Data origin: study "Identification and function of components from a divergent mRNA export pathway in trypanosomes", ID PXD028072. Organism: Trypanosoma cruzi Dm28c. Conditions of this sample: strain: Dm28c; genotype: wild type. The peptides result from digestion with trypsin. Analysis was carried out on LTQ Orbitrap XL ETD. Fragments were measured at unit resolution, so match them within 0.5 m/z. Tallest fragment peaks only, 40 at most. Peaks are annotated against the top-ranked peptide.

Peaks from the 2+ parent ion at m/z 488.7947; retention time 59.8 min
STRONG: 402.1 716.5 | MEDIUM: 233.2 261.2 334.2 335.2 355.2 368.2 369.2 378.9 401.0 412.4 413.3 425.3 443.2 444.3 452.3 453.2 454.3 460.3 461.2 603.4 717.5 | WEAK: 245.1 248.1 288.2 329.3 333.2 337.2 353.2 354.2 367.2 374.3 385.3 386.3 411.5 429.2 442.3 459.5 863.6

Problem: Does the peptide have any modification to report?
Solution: No.

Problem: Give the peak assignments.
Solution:
233.2,a2
261.2,b2
288.2,y2
374.3,b3
603.4,y5
716.5,y6
717.5,y6 isotope
863.6,y7

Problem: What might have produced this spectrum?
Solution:
1. IFLDSLIR (99%)